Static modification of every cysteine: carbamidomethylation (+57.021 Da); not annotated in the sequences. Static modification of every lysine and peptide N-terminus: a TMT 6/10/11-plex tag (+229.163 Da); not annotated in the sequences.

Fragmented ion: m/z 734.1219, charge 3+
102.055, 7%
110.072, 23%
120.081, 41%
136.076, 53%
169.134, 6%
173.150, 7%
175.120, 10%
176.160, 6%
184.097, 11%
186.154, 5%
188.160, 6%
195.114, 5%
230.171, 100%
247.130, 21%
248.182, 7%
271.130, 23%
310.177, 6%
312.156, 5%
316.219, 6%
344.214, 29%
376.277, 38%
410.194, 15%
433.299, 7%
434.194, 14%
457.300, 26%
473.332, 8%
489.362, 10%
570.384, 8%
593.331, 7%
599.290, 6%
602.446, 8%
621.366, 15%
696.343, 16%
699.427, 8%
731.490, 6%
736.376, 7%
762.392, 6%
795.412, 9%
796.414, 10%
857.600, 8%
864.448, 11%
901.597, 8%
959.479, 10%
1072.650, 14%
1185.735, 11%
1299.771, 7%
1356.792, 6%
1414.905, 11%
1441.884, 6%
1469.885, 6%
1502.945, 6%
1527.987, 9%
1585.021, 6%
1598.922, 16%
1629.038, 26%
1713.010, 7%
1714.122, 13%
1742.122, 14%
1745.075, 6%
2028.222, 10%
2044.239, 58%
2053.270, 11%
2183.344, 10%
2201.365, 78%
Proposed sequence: NILENKEGLELLK (prob. 99%)
Calculated mass: 2199.3447 Da | Mass error: -0.4 ppm | Explained intensity: 30% | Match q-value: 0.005 | Protein: Alpha-enolase (ENO1, P06733) | Protein's organism: Homo sapiens | Observed mass: 2199.344 Da | Order taken from the database: N5-E7
Matched peaks:
102.055, 7% (Imm-E)
110.072, 23% (unassigned)
120.081, 41% (unassigned)
136.076, 53% (unassigned)
169.134, 6% (unassigned)
173.150, 7% (unassigned)
175.120, 10% (unassigned)
176.160, 6% (unassigned)
184.097, 11% (unassigned)
186.154, 5% (unassigned)
188.160, 6% (unassigned)
195.114, 5% (unassigned)
230.171, 100% (whole tag)
247.130, 21% (unassigned)
248.182, 7% (unassigned)
271.130, 23% (unassigned)
310.177, 6% (unassigned)
312.156, 5% (unassigned)
316.219, 6% (a1)
344.214, 29% (b1)
376.277, 38% (y1)
410.194, 15% (unassigned)
433.299, 7% (unassigned)
434.194, 14% (unassigned)
457.300, 26% (b2)
473.332, 8% (unassigned)
489.362, 10% (y2)
570.384, 8% (b3)
593.331, 7% (unassigned)
599.290, 6% (unassigned)
602.446, 8% (y3)
621.366, 15% (unassigned)
696.343, 16% (unassigned)
699.427, 8% (b4)
731.490, 6% (y4)
736.376, 7% (unassigned)
762.392, 6% (unassigned)
795.412, 9% (unassigned)
796.414, 10% (unassigned)
857.600, 8% (unassigned)
864.448, 11% (unassigned)
901.597, 8% (y6)
959.479, 10% (unassigned)
1072.650, 14% (unassigned)
1185.735, 11% (unassigned)
1299.771, 7% (b7)
1356.792, 6% (b8)
1414.905, 11% (unassigned)
1441.884, 6% (a9)
1469.885, 6% (b9)
1502.945, 6% (unassigned)
1527.987, 9% (unassigned)
1585.021, 6% (unassigned)
1598.922, 16% (b10)
1629.038, 26% (unassigned)
1713.010, 7% (unassigned)
1714.122, 13% (unassigned)
1742.122, 14% (unassigned)
1745.075, 6% (unassigned)
2028.222, 10% (unassigned)
2044.239, 58% (unassigned)
2053.270, 11% (unassigned)
2183.344, 10% (unassigned)
2201.365, 78% (unassigned)

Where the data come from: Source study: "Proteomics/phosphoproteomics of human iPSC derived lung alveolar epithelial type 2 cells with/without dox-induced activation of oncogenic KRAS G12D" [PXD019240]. The sample is from Homo sapiens. Human iPSC-derived alveolar epithelial type 2 cells (iAEC2s) engineered with a doxycycline-inducible oncogenic KRAS G12D cassette were used to model the earliest events of lung adenocarcinoma initiation. Dox-exposed and vehicle-exposed cells were compared by TMT-labelled deep proteomics and phosphoproteomics; all eight samples were pooled in one TMT set, so every run holds both conditions. Digestion protease: trypsin. MS used: Q Exactive HF-X. Note that fragments of known charge are reported as if singly charged.